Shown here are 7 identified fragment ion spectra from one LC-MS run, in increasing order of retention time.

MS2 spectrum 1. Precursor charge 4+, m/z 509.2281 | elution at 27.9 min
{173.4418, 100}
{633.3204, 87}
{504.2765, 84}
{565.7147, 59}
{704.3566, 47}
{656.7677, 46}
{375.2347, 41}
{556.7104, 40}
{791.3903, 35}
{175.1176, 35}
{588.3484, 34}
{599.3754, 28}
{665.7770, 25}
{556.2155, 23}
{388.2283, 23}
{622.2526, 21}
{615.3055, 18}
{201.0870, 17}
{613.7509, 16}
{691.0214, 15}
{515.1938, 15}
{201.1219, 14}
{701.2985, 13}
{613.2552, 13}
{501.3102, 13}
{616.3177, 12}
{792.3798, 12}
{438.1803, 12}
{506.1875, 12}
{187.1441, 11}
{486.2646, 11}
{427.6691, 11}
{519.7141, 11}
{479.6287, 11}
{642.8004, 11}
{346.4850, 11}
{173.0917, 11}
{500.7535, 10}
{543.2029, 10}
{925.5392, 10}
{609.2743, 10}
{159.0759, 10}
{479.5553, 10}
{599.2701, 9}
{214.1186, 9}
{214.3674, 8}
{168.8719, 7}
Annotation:
* 159.08 = int. SA
* 173.09 = int. AE-CO
* 175.12 = y1
* 201.09 = int. AE
* 201.12 = int. LS
* 375.23 = y3
* 486.26 = y4-H2O
* 504.28 = y4
* 506.19 = b8-H2O^2
* 515.19 = b8^2
* 556.22 = b4
* 556.71 = b9-H2O^2
* 565.71 = b9^2
* 613.26 = b10-H2O^2
* 613.75 = b10-NH3^2
* 615.31 = y5-H2O
* 622.25 = b10^2
* 633.32 = y5
* 656.77 = b11-H2O^2
* 665.78 = b11^2
* 701.30 = b12^2
* 704.36 = y6
* 791.39 = y7
Likeliest peptide: KC(+58.01)EHPQSC(+58.01)TLSAEESIR 99%

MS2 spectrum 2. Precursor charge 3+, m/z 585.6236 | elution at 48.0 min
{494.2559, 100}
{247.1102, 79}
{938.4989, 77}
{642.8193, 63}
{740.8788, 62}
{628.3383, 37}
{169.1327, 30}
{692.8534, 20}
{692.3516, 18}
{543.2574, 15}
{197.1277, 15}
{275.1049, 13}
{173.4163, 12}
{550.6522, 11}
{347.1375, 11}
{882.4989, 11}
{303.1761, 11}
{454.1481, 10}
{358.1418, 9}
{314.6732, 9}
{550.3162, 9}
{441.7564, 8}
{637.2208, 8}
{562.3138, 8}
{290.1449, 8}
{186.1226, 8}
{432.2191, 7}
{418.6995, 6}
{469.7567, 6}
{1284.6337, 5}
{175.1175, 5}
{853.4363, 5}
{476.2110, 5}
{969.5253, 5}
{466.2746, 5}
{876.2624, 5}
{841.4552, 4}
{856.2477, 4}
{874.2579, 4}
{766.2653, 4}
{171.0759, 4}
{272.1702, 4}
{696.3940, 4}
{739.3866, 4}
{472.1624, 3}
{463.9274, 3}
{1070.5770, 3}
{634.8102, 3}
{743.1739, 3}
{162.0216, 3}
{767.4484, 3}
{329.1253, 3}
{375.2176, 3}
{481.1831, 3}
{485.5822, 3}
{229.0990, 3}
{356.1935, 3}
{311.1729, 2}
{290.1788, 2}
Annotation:
* 169.13 = int. PV-CO
* 175.12 = y1
* 186.12 = int. GK
* 197.13 = int. PV
* 247.11 = a2
* 275.10 = b2
* 303.18 = y2
* 311.17 = int. PVN
* 314.67 = y5^2
* 347.14 = int. C(+58.01)GK
* 358.14 = int. PVC(+58.01)
* 432.22 = y3
* 469.76 = y8^2
* 494.26 = y13^3
* 543.26 = int. PVC(+58.01)GK
* 562.31 = y10^2
* 628.34 = y5
* 642.82 = y11^2
* 692.35 = y12^2
* 692.85 = y12^2 M+1
* 740.88 = y13^2
* 841.46 = y7
* 938.50 = y8
* 1284.63 = y11
Likeliest peptide: C(+58.01)LPVC(+58.01)GKPVNPVEQR 99%

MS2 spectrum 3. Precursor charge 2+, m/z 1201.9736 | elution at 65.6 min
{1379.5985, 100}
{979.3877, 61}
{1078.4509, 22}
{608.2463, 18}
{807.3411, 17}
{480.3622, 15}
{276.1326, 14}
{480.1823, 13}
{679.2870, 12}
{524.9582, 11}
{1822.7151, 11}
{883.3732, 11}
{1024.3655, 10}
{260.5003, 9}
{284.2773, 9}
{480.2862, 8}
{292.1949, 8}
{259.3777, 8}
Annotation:
* 276.13 = int. FQ
* 608.25 = y5
* 679.29 = y6
* 807.34 = y7
* 883.37 = y16^2
* 979.39 = y9
* 1024.37 = b9
* 1078.45 = y10
* 1379.60 = y13
* 1822.72 = y17
Likeliest peptide: GSFQC(+58.01)GPC(+58.01)QPGFVGDQASGC(+58.01)QR 90%

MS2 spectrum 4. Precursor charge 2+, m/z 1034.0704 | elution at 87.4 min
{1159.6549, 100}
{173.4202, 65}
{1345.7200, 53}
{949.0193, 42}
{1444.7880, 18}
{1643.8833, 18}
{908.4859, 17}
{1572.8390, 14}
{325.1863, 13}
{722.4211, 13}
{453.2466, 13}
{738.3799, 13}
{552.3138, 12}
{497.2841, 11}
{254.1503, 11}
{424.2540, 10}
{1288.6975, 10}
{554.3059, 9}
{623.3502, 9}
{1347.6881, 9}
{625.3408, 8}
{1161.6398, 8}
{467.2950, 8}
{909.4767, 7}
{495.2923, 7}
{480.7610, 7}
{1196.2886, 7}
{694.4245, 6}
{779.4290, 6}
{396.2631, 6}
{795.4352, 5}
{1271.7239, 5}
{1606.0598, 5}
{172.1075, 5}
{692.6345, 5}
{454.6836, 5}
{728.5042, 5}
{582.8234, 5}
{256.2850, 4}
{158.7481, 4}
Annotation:
* 254.15 = int. PGV
* 325.19 = b4
* 396.26 = a5
* 424.25 = b5
* 453.25 = int. PGVAGA
* 467.30 = a6
* 495.29 = b6
* 497.28 = y5
* 552.31 = b7
* 554.31 = y6
* 623.35 = b8
* 625.34 = y7
* 694.42 = a9
* 722.42 = b9
* 908.49 = b11
* 949.02 = y22^2
* 1159.65 = y13
* 1288.70 = y14
* 1345.72 = y15
* 1444.79 = y16
* 1572.84 = y18
* 1643.88 = y19
Likeliest peptide: GLPGVAGAVGEPGPLGIAGPPGAR 99%

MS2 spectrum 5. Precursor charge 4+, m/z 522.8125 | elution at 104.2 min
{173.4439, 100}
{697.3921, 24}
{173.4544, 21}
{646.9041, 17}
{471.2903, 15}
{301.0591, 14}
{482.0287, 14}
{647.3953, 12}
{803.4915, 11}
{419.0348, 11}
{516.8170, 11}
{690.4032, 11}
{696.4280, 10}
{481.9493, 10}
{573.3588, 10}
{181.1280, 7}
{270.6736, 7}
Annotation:
* 181.13 = y3^2
* 471.29 = b4
* 516.82 = y9^2
* 573.36 = y10^2
* 646.90 = y11^2
* 690.40 = y6
* 696.43 = y12^2
* 697.39 = b6
* 803.49 = y7
Likeliest peptide: KTQIPEVFLTKILESTLK 90%

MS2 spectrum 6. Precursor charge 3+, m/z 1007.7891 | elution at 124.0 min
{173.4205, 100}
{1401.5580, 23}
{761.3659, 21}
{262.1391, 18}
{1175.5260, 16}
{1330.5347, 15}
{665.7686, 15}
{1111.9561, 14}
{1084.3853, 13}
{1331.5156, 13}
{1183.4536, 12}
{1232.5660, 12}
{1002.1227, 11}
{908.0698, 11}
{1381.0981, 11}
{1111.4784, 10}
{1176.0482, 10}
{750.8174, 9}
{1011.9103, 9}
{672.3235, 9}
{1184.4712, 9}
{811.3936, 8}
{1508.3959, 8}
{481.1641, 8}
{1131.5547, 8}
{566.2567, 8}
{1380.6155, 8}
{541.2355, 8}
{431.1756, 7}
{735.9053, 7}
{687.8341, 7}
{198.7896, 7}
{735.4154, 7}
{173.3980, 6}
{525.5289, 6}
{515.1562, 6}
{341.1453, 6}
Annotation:
* 262.14 = y2
* 431.18 = b4
* 541.24 = b5-H2O
* 665.77 = y11^2
* 672.32 = b6
* 687.83 = b12^2
* 750.82 = y13^2
* 761.37 = b13^2
* 1002.12 = precursor-NH3^3
* 1084.39 = y9
* 1111.48 = y19^2
* 1131.55 = b10
* 1175.53 = y20^2
* 1183.45 = y10
* 1330.53 = y11
* 1380.62 = b24^2
* 1401.56 = y12
Likeliest peptide: ATEEQLKTVMENFVAFVDKC(+58.01)C(+58.01)AADDK 90%

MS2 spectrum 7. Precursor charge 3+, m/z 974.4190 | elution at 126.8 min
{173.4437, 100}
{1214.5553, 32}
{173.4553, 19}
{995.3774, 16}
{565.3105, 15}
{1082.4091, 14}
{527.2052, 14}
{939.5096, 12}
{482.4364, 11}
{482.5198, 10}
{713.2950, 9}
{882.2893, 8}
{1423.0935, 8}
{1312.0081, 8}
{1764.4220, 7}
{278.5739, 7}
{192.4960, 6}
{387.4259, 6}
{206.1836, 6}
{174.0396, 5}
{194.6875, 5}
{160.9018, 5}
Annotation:
* 527.21 = int. PGDEQ
* 565.31 = y4
* 882.29 = b7
* 939.51 = y7
* 995.38 = b8
* 1082.41 = b9
* 1214.56 = y9
Likeliest peptide: DPALC(+58.01)C(+58.01)YLSPGDEQVNC(+58.01)FNINYLR 90%

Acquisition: The sample material stems from Homo sapiens. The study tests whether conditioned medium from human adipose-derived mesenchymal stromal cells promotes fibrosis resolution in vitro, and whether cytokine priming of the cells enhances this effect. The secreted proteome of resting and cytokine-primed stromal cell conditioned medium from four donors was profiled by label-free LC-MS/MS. Enzyme: trypsin. MS/MS acquired on Orbitrap Fusion.